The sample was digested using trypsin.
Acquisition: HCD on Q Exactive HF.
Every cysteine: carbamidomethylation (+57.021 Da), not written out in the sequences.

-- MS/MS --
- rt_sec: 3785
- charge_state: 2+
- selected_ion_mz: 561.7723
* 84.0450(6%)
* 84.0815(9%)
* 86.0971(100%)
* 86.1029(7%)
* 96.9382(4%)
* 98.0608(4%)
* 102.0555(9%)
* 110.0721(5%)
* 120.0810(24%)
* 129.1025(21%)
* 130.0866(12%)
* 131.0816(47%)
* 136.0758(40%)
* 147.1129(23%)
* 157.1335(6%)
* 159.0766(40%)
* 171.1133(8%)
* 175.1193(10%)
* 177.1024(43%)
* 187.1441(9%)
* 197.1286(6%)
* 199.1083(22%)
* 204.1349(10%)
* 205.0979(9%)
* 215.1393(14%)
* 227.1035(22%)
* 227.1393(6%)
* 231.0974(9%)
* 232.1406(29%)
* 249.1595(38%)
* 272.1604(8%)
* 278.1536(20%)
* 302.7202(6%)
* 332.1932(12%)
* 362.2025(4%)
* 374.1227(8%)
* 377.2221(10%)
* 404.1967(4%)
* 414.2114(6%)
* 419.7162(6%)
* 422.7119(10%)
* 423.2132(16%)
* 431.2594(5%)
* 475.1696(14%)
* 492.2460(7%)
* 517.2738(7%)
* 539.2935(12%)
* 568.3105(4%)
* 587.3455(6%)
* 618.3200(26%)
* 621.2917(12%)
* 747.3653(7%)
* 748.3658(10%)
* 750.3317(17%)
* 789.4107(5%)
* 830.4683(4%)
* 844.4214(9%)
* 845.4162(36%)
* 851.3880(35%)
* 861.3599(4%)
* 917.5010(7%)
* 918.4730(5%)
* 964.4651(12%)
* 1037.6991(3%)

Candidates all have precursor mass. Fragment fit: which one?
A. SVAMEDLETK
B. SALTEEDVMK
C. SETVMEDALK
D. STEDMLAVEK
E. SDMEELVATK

Answer: B
Counting the matched b and y ions gives 1 for A, 10 for B, 1 for C, 1 for D and 1 for E.

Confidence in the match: confident, 99%
Identified fragments: [(147.1129, "y1"), (278.1536, "y2"), (377.2221, "y3"), (492.2460, "y4"), (621.2917, "y5"), (750.3317, "y6"), (851.3880, "y7"), (964.4651, "y8"), (159.0766, "b2"), (272.1604, "b3"), (129.1025, "y1-H2O"), (130.0866, "y1-NH3"), (131.0816, "a2"), (374.1227, "int EED"), (475.1696, "int TEED"), (84.0450, "imm E-H2O"), (84.0815, "imm K-NH3"), (86.0971, "imm L/I"), (102.0555, "imm E")]